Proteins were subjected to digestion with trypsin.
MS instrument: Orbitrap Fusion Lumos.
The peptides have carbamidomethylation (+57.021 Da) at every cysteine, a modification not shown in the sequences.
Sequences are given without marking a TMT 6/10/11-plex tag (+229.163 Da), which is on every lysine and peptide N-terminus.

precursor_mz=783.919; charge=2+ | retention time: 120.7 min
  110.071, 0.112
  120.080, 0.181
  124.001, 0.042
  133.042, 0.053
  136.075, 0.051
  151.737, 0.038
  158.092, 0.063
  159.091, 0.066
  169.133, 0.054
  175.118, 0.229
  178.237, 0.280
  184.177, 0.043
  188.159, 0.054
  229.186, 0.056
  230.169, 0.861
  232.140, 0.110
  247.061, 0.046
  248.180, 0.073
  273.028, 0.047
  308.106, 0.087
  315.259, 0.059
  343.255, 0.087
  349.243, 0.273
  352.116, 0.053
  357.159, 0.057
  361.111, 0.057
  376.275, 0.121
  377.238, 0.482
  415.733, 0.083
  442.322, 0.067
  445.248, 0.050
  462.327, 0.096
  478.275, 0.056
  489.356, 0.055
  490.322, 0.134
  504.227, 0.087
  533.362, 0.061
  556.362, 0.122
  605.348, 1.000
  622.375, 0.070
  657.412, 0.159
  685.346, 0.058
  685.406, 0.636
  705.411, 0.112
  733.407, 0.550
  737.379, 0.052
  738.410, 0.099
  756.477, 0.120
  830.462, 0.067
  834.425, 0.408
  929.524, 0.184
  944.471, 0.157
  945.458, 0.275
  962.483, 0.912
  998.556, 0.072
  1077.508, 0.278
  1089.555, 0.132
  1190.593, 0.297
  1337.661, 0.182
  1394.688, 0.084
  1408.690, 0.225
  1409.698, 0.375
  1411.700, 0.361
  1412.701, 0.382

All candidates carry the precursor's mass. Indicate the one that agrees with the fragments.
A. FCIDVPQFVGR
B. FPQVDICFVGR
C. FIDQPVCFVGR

C.

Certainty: secure, 99%
Peak annotations: F immonium (120.080) | C(cam) immonium (133.042) | y1-NH3 (158.092) | y1 (175.118) | cleaved tag (230.169) | y2 (232.140) | int. CF (308.106) | a1 (349.243) | int. PVC (357.159) | b1 (377.238) | a2 (462.327) | y4 (478.275) | b2 (490.322) | int. PVCF (504.227) | b3 (605.348) | a4 (705.411) | b4 (733.407) | y6 (737.379) | b5 (830.462) | y7 (834.425) | b6 (929.524) | y8-NH3 (945.458) | y8 (962.483) | y9 (1077.508) | b7 (1089.555) | y10 (1190.593)